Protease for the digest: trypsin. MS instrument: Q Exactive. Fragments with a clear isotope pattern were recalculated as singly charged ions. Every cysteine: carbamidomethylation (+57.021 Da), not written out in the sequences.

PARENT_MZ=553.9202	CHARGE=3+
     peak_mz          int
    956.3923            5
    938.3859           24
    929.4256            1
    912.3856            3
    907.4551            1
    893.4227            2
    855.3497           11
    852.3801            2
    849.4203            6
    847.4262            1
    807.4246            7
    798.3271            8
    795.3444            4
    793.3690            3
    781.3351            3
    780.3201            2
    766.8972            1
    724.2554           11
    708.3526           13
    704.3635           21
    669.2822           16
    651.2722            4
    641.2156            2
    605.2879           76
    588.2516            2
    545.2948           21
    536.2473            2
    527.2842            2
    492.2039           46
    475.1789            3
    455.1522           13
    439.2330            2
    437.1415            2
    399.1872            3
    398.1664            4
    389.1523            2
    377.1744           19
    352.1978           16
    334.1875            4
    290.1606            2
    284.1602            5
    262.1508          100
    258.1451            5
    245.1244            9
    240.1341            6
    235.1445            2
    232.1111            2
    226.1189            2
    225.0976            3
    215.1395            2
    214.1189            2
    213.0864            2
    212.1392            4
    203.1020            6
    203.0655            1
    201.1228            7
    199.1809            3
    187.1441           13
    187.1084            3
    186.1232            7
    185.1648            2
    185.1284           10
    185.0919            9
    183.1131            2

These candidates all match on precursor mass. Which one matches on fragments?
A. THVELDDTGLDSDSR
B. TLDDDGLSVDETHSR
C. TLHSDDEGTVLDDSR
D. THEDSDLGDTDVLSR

TLHSDDEGTVLDDSR, candidate C.

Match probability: 0.99
Peak assignments: 262.1508 (y_2); 377.1744 (y_3); 492.2039 (y_4); 605.2879 (y_5); 704.3635 (y_6); 215.1395 (b_2); 352.1978 (b_3); 439.2330 (b_4); 669.2822 (b_6); 798.3271 (b_7); 855.3497 (b_8); 956.3923 (b_9); 245.1244 (y_2-NH3); 475.1789 (y_4-NH3); 334.1875 (b_3-H2O); 536.2473 (b_5-H2O); 651.2722 (b_6-H2O); 780.3201 (b_7-H2O); 938.3859 (b_9-H2O); 187.1441 (a_2); 183.1131 (TV-H2O internal); 201.1228 (TV internal); 203.0655 (SD internal); 225.0976 (HS internal); 240.1341 (GTV-H2O internal); 258.1451 (GTV internal); 455.1522 (HSDD internal)